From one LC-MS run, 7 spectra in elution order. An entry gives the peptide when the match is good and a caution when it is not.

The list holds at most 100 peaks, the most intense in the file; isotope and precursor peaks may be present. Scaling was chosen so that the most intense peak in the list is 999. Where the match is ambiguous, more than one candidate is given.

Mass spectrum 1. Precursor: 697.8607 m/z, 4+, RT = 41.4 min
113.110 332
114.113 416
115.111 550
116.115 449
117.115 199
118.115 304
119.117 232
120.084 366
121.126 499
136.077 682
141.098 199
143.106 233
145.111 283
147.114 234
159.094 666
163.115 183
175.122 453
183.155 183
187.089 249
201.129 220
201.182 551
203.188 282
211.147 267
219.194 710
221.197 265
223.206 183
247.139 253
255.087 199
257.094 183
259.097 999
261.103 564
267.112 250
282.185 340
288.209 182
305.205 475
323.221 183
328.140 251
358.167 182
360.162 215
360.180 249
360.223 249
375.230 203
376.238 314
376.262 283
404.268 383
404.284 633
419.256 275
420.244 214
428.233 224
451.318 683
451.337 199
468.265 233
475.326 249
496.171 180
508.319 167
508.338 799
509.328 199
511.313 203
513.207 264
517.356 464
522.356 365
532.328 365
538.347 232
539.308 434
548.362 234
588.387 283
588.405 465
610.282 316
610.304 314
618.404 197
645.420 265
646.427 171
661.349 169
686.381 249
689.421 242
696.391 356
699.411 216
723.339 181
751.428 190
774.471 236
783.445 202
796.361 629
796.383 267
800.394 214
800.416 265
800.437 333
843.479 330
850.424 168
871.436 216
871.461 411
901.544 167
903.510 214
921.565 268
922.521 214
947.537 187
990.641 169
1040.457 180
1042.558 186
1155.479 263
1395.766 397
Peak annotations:
| m/z | ion |
|---|---|
| 451.32 | y1+ +K[+304.2054] |
| 508.34 | y2+ +G |
| 783.45 | y5+ +GSM |
| 539.31 | b2+ +[+304.2054]-AY |
| 686.38 | b3+ +F |
| 800.42 | b4+ +N |
| 871.46 | b5+ +A |
| 511.31 | a2+ |
| 136.08 | imm. Y |
| 113.11 | reporter |
| 114.11 | reporter |
| 115.11 | reporter |
| 116.12 | reporter |
| 117.12 | reporter |
| 118.12 | reporter |
| 119.12 | reporter |
Possible sequences:
1. [+304.2054]-AYFNAPDGNEPLALDLGSMGK[+304.2054] | fairly confident
Mods: an iTRAQ 8-plex tag on the N-terminus and an iTRAQ 8-plex tag on K21
Matched intensity: 21%
Cleavages seen: 7 of 20

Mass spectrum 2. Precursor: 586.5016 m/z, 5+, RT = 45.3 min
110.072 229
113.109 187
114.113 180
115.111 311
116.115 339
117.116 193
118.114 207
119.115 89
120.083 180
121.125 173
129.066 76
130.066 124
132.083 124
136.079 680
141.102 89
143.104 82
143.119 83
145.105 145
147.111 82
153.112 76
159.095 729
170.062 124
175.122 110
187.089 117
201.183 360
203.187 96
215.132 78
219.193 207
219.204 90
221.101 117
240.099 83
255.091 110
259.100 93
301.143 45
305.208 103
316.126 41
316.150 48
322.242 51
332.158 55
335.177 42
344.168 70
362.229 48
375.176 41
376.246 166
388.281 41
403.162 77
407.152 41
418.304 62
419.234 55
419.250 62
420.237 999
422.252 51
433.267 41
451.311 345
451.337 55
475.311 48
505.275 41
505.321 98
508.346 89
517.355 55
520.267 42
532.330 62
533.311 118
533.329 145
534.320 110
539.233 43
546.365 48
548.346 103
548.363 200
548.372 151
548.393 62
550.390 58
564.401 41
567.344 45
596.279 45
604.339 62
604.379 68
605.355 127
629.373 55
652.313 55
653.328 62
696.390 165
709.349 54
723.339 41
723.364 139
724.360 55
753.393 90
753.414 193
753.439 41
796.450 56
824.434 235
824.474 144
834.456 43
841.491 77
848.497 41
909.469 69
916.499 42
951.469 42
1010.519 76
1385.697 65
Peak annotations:
| m/z | ion |
|---|---|
| 451.31 | y1+ +K[+304.2054] |
| 548.37 | y2+ +P |
| 420.24 | b1+ +[+304.2054]-D |
| 533.33 | b2+ +I |
| 696.39 | b3+ +Y |
| 753.41 | b4+ +G |
| 824.43 | b5+ +A |
| 1010.52 | b6+ +W |
| 951.47 | y14-NH3++ |
| 505.32 | a2+ |
| 796.45 | a5+ |
| 110.07 | imm. H |
| 113.11 | reporter |
| 114.11 | reporter |
| 115.11 | reporter |
| 116.12 | reporter |
| 117.12 | reporter |
| 118.11 | reporter |
| 119.12 | reporter |
Possible sequences:
1. [+304.2054]-DIYGAWEQYLGLEHTDNAPK[+304.2054] | fairly confident
Mods: an iTRAQ 8-plex tag on the N-terminus and an iTRAQ 8-plex tag on K20
Matched intensity: 35%
Cleavages seen: 8 of 19

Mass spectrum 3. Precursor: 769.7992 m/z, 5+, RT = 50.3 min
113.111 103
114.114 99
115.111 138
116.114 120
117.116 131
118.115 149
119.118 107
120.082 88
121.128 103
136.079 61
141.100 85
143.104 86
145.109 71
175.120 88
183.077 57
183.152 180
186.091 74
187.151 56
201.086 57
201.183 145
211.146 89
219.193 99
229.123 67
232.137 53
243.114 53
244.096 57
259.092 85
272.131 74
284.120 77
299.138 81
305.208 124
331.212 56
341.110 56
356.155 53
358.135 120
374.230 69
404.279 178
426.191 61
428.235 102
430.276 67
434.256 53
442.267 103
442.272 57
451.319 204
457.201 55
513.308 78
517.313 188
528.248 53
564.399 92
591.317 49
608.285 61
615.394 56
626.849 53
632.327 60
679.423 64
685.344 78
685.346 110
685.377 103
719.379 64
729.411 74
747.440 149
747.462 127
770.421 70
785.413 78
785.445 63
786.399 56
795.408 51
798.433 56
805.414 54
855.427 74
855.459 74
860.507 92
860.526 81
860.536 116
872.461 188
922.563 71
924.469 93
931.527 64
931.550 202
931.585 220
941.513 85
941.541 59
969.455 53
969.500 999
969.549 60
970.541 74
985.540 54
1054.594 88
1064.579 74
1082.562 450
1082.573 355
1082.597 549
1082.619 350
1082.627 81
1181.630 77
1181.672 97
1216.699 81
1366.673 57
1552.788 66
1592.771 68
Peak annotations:
| m/z | ion |
|---|---|
| 175.12 | y1+ +R |
| 232.14 | y2+ +G |
| 331.21 | y3+ +V |
| 430.28 | y4+ +V |
| 517.31 | y5+ +S |
| 785.41 | y8+ +GPN |
| 872.46 | y9+ +S |
| 985.54 | y10+ +L |
| 442.27 | b1+ +[+304.2054]-H |
| 513.31 | b2+ +A |
| 685.35 | b4+ +GD |
| 798.43 | b5+ +L |
| 855.46 | b6+ +G |
| 428.24 | b6++ |
| 969.50 | b7+ +N |
| 1082.60 | b8+ +I |
| 1181.67 | b9+ +V |
| 626.85 | b10++ +A |
| 719.38 | b12++ +NA |
| 1552.79 | b13+ +D |
| 805.41 | b14++ +G |
| 855.43 | y9-NH3+ |
| 1064.58 | b8-H2O+ |
| 1592.77 | b14-NH3+ |
| 941.51 | a7+ |
| 1054.59 | a8+ |
| 356.16 | int(SGPN) |
| 358.14 | int(DNQ) |
| 457.20 | int(VDNQ) |
| 113.11 | reporter |
| 114.11 | reporter |
| 115.11 | reporter |
| 116.11 | reporter |
| 117.12 | reporter |
| 118.12 | reporter |
| 119.12 | reporter |
Possible sequences:
1. [+304.2054]-HAGDLGNIVANADGVAEATIVDNQIPLSGPNSVVGR | confident
Mods: an iTRAQ 8-plex tag on the N-terminus
Matched intensity: 42%
Cleavages seen: 20 of 35
Protein match: Superoxide dismutase [Cu-Zn] (Ahy_A03g016970, A0A445E4U2)

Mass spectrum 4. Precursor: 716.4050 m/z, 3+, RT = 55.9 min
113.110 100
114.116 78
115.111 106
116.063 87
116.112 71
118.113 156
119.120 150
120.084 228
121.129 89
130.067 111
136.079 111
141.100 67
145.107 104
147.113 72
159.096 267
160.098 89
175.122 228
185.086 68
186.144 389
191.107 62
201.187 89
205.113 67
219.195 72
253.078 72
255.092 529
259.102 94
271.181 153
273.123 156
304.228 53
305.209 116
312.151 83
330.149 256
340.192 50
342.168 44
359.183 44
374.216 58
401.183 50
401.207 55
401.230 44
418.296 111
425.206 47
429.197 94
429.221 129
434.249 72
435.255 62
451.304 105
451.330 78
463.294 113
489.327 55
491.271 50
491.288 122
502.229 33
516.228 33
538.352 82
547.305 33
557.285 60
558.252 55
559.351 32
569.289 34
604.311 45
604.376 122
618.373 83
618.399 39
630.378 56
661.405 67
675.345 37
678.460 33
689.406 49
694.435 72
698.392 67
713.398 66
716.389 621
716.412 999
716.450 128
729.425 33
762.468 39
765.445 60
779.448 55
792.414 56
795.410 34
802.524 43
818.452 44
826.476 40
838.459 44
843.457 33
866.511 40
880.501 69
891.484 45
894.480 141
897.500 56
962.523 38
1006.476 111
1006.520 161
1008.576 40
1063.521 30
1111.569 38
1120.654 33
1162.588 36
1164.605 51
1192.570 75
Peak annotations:
| m/z | ion |
|---|---|
| 538.35 | y2+ +SK[+304.2054] |
| 694.44 | y4+ +GV |
| 880.50 | y6+ +GE |
| 418.30 | b1+ +[+304.2054]-I |
| 489.33 | b2+ +A |
| 618.37 | b3+ +E |
| 765.45 | b4+ +F |
| 894.48 | b5+ +E |
| 1120.65 | b7+ +II |
| 716.41 | prec+++ |
| 305.21 | whole tag |
| 113.11 | reporter |
| 114.12 | reporter |
| 115.11 | reporter |
| 116.11 | reporter |
| 118.11 | reporter |
| 119.12 | reporter |
Possible sequences:
1. [+304.2054]-IAEFEIIFGEGVSK[+304.2054] | fairly confident
Mods: an iTRAQ 8-plex tag on the N-terminus and an iTRAQ 8-plex tag on K14
Matched intensity: 25%
Cleavages seen: 9 of 13

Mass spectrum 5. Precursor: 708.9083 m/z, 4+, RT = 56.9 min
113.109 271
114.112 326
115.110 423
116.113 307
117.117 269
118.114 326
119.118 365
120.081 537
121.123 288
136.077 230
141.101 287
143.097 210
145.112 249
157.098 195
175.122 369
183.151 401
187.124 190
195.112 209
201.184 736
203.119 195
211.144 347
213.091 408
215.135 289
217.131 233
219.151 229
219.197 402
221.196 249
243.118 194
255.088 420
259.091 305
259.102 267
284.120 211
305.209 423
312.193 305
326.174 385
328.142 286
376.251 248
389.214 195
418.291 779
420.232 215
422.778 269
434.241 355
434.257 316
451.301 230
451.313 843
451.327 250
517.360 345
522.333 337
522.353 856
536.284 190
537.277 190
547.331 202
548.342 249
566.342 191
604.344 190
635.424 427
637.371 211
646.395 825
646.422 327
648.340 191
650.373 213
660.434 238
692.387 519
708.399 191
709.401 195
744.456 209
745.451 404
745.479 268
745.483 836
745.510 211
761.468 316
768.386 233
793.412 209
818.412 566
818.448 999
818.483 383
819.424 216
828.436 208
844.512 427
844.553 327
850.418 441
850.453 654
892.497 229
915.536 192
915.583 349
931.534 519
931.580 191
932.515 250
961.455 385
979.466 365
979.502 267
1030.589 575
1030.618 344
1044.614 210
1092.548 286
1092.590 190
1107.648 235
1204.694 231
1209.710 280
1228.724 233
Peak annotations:
| m/z | ion |
|---|---|
| 451.31 | y1+ +K[+304.2054] |
| 522.35 | y2+ +A |
| 635.42 | y3+ +L |
| 1107.65 | y7+ |
| 1204.69 | y8+ +P |
| 418.29 | b1+ +[+304.2054]-I |
| 517.36 | b2+ +V |
| 646.40 | b3+ +E |
| 745.48 | b4+ +V |
| 844.55 | b5+ +V |
| 915.58 | b6+ +A |
| 1044.61 | b7+ +E |
| 1228.72 | b9-H2O+ |
| 305.21 | whole tag |
| 113.11 | reporter |
| 114.11 | reporter |
| 115.11 | reporter |
| 116.11 | reporter |
| 117.12 | reporter |
| 118.11 | reporter |
| 119.12 | reporter |
Possible sequences:
1. [+304.2054]-IVEVVAETTAPLTPTEELLAK[+304.2054] | confident
Mods: an iTRAQ 8-plex tag on the N-terminus and an iTRAQ 8-plex tag on K21
Matched intensity: 26%
Cleavages seen: 12 of 20
Probable second peptide in the scan: [+304.2054]-ELGVDLVIEGTGVFVDR, 3+, precursor 708.05. Ions: y3+ 389.21, b2+ 547.33, y7+ 793.41, b5+ 818.45, b6+ 931.53

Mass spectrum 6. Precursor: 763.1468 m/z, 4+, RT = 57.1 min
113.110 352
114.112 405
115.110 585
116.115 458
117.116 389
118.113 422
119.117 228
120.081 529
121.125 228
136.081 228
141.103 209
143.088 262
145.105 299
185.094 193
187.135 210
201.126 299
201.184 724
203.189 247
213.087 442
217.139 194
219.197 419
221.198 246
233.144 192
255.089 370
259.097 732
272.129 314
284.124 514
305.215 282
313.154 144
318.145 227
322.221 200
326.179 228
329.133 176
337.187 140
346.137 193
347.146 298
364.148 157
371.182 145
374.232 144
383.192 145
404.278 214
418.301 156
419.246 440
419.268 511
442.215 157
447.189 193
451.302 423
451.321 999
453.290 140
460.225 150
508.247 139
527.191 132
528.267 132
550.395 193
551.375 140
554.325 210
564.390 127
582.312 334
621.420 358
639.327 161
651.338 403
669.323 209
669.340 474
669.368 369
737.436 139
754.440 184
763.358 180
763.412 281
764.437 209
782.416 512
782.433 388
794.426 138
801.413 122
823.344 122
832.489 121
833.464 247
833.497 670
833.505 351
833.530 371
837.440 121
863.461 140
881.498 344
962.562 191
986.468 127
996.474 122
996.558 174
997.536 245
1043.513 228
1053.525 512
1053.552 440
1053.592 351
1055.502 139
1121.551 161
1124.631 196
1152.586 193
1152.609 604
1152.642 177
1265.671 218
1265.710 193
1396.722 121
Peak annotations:
| m/z | ion |
|---|---|
| 451.32 | y1+ +K[+304.2054] |
| 550.40 | y2+ +V |
| 621.42 | y3+ +A |
| 833.51 | y5+ +PD |
| 962.56 | y6+ +E |
| 582.31 | b2+ +[+304.2054]-NY |
| 669.34 | b3+ +S |
| 782.43 | b4+ +L |
| 881.50 | b5+ +V |
| 1053.55 | b7+ +DG |
| 1152.61 | b8+ +V |
| 1265.71 | b9+ +I |
| 1396.72 | b10+ +M |
| 651.34 | b3-H2O+ |
| 554.33 | a2+ |
| 754.44 | a4+ |
| 284.12 | int(PDA) |
| 346.14 | int(FTD-H2O) |
| 364.15 | int(FTD) |
| 383.19 | int(PDAV) |
| 460.23 | int(IMNT) |
| 305.22 | whole tag |
| 113.11 | reporter |
| 114.11 | reporter |
| 115.11 | reporter |
| 116.12 | reporter |
| 117.12 | reporter |
| 118.11 | reporter |
| 119.12 | reporter |
Possible sequences:
1. [+304.2054]-NYSLVDGVIMNTFTDLEPDAVK[+304.2054] | confident
Mods: an iTRAQ 8-plex tag on the N-terminus and an iTRAQ 8-plex tag on K22
Matched intensity: 36%
Cleavages seen: 13 of 21
Protein match: Glycosyltransferase (Ahy_A02g009525, A0A445EHA2)

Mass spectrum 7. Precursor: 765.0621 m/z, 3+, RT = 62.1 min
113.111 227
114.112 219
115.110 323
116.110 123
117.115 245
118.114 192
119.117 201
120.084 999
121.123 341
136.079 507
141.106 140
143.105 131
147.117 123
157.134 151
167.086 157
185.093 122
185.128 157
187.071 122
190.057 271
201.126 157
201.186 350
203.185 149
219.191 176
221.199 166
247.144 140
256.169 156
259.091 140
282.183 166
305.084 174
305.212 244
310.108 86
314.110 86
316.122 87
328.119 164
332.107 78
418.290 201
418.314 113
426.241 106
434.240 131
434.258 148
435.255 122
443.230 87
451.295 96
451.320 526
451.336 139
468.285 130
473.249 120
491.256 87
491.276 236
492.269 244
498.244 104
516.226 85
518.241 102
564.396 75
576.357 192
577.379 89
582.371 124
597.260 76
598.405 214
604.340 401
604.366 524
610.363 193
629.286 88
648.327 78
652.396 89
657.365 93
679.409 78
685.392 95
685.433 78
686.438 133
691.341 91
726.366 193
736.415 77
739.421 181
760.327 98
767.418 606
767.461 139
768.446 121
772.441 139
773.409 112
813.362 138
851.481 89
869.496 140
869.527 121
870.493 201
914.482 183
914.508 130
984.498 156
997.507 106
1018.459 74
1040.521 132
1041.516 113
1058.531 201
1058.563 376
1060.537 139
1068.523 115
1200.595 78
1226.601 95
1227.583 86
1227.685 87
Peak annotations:
| m/z | ion |
|---|---|
| 726.37 | y6+ |
| 997.51 | y9+ +ALS |
| 1068.52 | y10+ +A |
| 190.06 | b1+ +[+42.0106]-M[+15.9949] |
| 305.08 | b2+ +D |
| 984.50 | b9+ |
| 113.11 | reporter |
| 114.11 | reporter |
| 115.11 | reporter |
| 116.11 | reporter |
| 117.12 | reporter |
| 118.11 | reporter |
| 119.12 | reporter |
Possible sequences:
1. [+42.0106]-M[+15.9949]DLPSLAVVLQAALSPNPNER | tentative

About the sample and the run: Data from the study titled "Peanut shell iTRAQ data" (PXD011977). Source species: Arachis hypogaea. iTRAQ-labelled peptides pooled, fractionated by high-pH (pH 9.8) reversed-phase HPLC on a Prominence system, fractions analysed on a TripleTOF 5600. Peptides were generated by digestion with trypsin. Acquisition was done on TripleTOF 5600.